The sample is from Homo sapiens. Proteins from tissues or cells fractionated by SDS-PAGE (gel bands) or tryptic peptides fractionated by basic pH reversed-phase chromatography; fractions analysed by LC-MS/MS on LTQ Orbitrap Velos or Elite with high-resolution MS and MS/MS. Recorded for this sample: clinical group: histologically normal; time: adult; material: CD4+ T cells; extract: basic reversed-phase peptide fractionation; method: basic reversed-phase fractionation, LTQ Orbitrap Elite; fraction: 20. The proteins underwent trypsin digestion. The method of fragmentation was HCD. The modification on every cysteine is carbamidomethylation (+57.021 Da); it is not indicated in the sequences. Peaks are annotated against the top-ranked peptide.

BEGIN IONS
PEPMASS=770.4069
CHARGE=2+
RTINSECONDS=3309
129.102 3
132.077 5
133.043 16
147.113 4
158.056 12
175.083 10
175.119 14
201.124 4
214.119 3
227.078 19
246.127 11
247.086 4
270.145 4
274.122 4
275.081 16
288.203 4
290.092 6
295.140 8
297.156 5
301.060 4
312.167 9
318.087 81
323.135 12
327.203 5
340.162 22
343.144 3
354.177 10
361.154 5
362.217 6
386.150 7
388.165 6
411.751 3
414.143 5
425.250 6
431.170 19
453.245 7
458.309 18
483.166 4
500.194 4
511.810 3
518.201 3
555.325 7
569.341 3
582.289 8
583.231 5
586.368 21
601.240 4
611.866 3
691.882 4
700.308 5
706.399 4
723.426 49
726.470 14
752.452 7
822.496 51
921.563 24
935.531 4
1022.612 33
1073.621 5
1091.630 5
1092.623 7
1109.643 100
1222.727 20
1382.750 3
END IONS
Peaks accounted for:
* 175.119 = y1 +R
* 288.203 = y2 +I
* 458.309 = y4 +GL
* 586.368 = y5 +Q
* 723.426 = y6 +H
* 362.217 = y6++
* 822.496 = y7 +V
* 411.751 = y7++
* 921.563 = y8 +V
* 1022.612 = y9 +T
* 511.810 = y9++
* 1109.643 = y10 +S
* 555.325 = y10++
* 1222.727 = y11 +I
* 611.866 = y11++
* 1382.750 = y12 +C
* 691.882 = y12++
* 158.056 = b1 +[Carbamyl]-N
* 318.087 = b2 +C
* 431.170 = b3 +I
* 518.201 = b4 +S
* 569.341 = y5-NH3
* 706.399 = y6-NH3
* 1091.630 = y10-H2O
* 1092.623 = y10-NH3
* 301.060 = b2-NH3
* 414.143 = b3-NH3
* 500.194 = b4-H2O
* 601.240 = b5-H2O
* 700.308 = b6-H2O
* 290.092 = a2
* 201.124 = IS internal
* 246.127 = CI-CO internal
* 274.122 = CI internal
* 343.144 = CIS-H2O internal
* 361.154 = CIS internal
* 133.043 = imm(C(cam))
Peptide call: [Carbamyl]-NCISTVVHQGLIR
Match probability: 0.99
Monoisotopic mass: 1538.7987 Da | Precursor error: +0.3 ppm | Explained intensity: 73% | Bond coverage: 11 of 12 | Protein's organism: Homo sapiens